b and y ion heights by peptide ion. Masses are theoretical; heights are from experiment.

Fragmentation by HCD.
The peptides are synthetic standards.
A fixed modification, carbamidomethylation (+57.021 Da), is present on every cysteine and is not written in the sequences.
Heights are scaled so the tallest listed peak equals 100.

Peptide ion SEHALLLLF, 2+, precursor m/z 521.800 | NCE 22
166.086 (58.0) y1, 279.170 (30.0) y2, 382.719 (11.0) b7^2, 392.254 (2.0) y3, 425.178 (1.0) b4, 439.261 (20.0) b8^2, 538.262 (5.0) b5, 651.346 (19.0) b6
764.430 (100.0) b7, 877.514 (57.0) b8

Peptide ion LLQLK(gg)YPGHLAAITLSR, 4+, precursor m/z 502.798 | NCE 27
175.119 (9.0) y1, 227.175 (21.0) b2, 238.645 (20.0) y4^2, 262.151 (33.0) y2, 355.234 (39.0) b3, 375.235 (58.0) y3, 468.318 (10.0) b4, 476.283 (100.0) y4
491.296 (8.0) y9^2, 519.806 (7.0) y10^2, 568.333 (80.0) y11^2, 632.367 (6.0) y16^3, 649.864 (29.0) y12^2, 660.404 (22.0) y6, 674.890 (17.0) b11^2, 710.409 (56.0) b12^2
731.441 (25.0) y7, 766.951 (10.0) b13^2, 770.933 (7.0) y13^2, 817.475 (6.0) b14^2, 844.525 (12.0) y8, 873.519 (8.0) b6

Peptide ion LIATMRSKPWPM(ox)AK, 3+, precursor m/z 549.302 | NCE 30
147.113 (5.0) y1, 218.150 (1.0) y2, 227.175 (14.0) b2, 298.213 (2.0) b3, 373.189 (4.0) y6^2, 462.238 (15.0) y4, 624.323 (2.0) y10^2, 648.317 (2.0) y5
674.847 (11.0) y11^2, 710.365 (100.0) y12^2, 745.370 (6.0) y6, 766.907 (18.0) y13^2, 901.529 (4.0) b8

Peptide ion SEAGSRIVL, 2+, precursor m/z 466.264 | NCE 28
132.102 (10.0) y1, 217.082 (49.0) b2, 231.170 (3.0) y2, 288.119 (5.0) b3, 294.640 (3.0) b6^2, 351.182 (2.0) b7^2, 358.227 (1.0) y7^2, 400.717 (2.0) b8^2
500.355 (1.0) y4, 587.388 (5.0) y5, 588.274 (5.0) b6, 644.409 (32.0) y6, 701.358 (11.0) b7, 715.446 (100.0) y7, 800.426 (9.0) b8, 844.489 (1.0) y8

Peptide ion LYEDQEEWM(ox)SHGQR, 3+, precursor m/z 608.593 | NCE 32
175.119 (20.0) y1, 277.155 (57.0) b2, 292.649 (4.0) y5^2, 303.178 (10.0) y2, 360.199 (59.0) y3, 366.166 (7.0) y6^2, 406.197 (4.0) b3, 459.206 (23.0) y7^2
497.258 (37.0) y4, 523.727 (17.0) y8^2, 584.290 (68.0) y5, 588.249 (26.0) y9^2, 652.278 (25.0) y10^2, 709.791 (65.0) y11^2, 731.325 (29.0) y6, 774.313 (100.0) y12^2
855.844 (50.0) y13^2, 917.405 (35.0) y7, 1046.447 (21.0) y8, 1175.490 (15.0) y9